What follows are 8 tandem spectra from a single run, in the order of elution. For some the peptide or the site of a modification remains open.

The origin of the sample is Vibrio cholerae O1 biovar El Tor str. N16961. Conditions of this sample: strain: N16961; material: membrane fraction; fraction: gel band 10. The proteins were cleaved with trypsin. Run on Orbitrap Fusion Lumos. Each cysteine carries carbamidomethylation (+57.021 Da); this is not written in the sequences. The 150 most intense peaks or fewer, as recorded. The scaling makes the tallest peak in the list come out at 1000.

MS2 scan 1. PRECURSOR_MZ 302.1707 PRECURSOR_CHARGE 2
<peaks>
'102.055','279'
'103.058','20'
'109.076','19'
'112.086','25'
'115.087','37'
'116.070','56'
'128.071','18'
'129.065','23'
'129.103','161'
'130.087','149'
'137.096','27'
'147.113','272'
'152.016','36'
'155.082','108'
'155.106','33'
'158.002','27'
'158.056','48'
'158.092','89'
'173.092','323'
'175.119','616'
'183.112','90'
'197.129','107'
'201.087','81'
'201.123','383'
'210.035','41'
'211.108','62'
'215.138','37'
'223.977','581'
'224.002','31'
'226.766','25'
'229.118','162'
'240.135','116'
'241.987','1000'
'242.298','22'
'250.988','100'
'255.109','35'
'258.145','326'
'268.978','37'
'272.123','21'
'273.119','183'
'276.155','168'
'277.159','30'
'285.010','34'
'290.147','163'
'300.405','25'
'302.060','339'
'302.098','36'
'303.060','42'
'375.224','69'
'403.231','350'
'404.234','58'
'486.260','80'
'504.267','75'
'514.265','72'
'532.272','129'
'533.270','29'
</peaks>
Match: not identified

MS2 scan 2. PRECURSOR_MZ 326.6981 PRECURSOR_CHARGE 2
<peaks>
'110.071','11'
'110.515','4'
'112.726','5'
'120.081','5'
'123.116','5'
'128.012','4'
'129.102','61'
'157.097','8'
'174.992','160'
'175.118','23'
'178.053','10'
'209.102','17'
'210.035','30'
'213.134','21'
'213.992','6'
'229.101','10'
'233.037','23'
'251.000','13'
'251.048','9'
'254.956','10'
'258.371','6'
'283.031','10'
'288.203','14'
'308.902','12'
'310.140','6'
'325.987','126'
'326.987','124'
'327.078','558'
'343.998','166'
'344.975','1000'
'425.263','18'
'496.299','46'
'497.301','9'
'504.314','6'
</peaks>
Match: not identified

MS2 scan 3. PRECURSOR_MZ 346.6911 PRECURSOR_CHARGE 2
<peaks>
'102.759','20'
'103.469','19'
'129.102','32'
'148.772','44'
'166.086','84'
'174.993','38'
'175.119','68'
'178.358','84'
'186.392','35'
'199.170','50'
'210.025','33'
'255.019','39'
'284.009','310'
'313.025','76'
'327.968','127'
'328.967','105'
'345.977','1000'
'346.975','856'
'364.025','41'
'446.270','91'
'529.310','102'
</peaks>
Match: VM(+15.99)GKGGK, 60%
Peak labels: 129.102 (y1-18); 446.270 (y5); 529.310 (y6-64)

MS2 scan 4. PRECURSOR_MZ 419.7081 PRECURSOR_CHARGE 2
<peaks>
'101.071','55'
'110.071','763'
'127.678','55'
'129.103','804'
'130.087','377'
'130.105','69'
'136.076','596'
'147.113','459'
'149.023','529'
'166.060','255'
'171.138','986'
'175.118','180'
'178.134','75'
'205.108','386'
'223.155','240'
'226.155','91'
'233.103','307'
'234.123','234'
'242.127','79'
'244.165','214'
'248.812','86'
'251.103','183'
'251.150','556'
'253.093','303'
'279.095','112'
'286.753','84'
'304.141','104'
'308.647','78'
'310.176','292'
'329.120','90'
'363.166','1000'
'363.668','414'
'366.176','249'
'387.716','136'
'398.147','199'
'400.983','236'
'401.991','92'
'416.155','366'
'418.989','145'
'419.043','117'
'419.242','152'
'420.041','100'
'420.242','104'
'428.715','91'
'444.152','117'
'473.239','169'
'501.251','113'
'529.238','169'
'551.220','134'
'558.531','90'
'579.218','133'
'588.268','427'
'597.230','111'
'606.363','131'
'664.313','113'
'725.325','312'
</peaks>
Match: not identified

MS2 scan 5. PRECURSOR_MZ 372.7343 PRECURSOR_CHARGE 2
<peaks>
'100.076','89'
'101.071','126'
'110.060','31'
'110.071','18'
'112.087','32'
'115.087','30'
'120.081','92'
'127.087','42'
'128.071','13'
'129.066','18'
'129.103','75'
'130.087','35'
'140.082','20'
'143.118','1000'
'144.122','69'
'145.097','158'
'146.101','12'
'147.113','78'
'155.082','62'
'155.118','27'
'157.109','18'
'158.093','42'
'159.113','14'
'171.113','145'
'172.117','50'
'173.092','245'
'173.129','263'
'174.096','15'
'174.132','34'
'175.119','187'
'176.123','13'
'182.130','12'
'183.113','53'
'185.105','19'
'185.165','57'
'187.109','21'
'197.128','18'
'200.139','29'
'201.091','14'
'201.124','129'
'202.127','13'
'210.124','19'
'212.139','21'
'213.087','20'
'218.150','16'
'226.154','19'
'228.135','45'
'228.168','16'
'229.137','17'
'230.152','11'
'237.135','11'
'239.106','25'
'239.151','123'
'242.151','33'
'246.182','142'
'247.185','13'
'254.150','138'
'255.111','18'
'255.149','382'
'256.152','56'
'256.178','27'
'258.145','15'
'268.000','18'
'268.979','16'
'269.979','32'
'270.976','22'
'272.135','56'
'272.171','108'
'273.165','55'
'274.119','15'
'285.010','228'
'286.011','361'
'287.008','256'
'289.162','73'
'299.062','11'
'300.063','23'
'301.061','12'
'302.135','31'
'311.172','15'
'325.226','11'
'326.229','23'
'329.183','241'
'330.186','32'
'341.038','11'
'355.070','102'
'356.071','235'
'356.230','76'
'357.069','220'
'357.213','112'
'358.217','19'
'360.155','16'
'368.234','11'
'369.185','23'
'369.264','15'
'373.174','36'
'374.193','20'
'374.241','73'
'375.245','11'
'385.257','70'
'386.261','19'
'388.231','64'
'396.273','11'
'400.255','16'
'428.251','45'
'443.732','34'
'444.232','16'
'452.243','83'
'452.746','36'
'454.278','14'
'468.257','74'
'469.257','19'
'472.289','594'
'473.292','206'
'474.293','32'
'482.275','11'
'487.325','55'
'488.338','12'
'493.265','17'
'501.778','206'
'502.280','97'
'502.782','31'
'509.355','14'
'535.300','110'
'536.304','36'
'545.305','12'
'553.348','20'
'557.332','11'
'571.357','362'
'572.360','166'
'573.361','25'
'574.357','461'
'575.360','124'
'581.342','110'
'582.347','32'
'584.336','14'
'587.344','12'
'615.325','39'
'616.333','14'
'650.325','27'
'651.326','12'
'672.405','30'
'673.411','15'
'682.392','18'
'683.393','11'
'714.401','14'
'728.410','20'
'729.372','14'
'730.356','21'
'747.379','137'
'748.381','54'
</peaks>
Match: no peptide assigned
A peptide near this m/z would explain some peaks: LVRPDFVNR [z=3] - 175.119 (y1); 289.162 (y2); 369.264 (b3); 388.231 (y3); 535.300 (y4); 581.342 (b5); 650.325 (y5); 728.410 (b6); 747.379 (y6)

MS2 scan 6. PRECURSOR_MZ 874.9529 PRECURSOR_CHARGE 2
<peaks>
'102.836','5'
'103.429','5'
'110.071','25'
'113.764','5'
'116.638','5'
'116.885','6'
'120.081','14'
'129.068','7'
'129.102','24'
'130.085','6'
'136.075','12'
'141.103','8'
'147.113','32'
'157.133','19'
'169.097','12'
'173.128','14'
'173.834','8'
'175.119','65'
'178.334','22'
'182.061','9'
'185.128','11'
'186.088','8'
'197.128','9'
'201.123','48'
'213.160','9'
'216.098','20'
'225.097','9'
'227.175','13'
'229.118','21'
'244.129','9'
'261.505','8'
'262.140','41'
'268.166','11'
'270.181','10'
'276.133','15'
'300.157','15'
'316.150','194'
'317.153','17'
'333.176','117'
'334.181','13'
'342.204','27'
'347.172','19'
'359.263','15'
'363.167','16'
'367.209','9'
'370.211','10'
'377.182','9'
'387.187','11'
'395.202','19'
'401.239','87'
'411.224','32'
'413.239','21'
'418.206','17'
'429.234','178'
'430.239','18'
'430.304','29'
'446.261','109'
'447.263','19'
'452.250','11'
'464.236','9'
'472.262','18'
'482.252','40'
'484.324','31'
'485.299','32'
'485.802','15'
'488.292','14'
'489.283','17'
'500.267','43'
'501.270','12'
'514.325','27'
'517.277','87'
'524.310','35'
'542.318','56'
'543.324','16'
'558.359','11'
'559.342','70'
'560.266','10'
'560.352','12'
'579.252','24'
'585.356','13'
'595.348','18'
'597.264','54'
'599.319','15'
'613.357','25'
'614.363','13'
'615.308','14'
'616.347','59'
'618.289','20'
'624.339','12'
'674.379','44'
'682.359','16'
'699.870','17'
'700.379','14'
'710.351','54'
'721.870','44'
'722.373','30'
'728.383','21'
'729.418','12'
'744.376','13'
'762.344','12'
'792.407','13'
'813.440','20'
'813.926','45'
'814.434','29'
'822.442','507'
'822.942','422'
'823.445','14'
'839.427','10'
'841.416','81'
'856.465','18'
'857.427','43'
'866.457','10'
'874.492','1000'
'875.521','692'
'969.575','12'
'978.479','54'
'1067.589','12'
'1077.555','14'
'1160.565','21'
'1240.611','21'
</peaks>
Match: none found

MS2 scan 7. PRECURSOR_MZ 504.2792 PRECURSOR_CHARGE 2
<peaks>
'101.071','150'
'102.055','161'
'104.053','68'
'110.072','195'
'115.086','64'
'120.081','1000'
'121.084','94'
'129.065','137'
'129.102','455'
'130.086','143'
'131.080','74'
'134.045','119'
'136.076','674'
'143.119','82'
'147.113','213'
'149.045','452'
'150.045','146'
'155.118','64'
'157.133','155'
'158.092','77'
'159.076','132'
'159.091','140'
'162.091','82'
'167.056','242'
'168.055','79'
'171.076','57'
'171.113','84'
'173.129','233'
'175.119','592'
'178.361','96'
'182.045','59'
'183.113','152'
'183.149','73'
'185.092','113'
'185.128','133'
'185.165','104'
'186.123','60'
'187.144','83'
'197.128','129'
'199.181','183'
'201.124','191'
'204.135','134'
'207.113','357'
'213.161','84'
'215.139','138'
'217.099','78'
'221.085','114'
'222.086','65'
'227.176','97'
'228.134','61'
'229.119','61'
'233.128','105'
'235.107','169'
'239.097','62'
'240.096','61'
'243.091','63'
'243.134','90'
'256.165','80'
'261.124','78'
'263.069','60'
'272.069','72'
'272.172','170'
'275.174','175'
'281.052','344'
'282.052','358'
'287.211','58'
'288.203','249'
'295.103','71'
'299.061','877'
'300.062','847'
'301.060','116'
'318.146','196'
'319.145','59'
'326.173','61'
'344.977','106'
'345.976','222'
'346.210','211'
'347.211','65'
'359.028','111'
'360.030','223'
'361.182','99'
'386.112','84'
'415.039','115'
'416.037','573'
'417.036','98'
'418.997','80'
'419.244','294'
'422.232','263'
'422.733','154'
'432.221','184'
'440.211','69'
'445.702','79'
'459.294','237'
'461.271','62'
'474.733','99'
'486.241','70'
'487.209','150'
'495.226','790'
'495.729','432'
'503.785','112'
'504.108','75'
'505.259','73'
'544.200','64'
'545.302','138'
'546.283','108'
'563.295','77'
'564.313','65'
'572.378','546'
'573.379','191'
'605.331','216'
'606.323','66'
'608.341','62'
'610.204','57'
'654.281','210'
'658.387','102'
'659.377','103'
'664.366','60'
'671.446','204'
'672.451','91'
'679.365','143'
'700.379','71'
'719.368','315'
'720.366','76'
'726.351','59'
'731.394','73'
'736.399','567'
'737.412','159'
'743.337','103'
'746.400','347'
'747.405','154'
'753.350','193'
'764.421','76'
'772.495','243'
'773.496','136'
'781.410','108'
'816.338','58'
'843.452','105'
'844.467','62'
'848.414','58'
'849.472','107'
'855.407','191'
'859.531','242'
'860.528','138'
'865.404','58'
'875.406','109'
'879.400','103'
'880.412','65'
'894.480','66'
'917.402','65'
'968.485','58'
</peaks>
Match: SAIGAFGGSLK, 55%
Peak labels: 120.081 (imm(F)); 121.084 (imm(F) M+1); 129.102 (y1-18); 130.086 (y1-17); 131.080 (a2); 147.113 (y1); 159.076 (b2); 461.271 (y5); 608.341 (y6); 679.365 (y7); 719.368 (y8-17); 720.366 (y8-17 M+1); 736.399 (y8); 843.452 (b10-18); 849.472 (y9)

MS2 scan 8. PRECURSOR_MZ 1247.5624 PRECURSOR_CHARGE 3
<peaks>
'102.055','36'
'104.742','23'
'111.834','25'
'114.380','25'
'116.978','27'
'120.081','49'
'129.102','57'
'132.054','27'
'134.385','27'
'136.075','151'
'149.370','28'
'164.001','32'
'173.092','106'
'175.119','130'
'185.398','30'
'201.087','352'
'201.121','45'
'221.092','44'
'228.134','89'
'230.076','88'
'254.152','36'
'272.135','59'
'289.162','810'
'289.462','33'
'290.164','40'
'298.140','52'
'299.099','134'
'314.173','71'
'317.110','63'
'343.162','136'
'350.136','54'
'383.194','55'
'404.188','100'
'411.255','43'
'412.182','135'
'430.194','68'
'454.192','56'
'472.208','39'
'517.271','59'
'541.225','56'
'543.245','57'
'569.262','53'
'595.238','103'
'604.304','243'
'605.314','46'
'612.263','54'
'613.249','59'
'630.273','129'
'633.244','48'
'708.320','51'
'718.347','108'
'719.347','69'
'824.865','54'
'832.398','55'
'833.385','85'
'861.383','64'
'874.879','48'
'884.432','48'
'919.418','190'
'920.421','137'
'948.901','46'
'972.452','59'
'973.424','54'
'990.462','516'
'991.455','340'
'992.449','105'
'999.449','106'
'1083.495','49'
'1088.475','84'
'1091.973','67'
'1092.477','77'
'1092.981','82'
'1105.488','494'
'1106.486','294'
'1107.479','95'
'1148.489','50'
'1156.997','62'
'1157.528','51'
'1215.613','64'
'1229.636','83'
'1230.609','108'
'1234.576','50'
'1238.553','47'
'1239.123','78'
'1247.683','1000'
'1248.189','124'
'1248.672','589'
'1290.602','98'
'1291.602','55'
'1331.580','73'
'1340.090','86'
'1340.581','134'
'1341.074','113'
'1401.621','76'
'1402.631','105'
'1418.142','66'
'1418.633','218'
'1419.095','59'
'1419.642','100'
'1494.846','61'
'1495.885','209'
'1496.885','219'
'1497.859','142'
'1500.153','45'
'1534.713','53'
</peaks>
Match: no confident match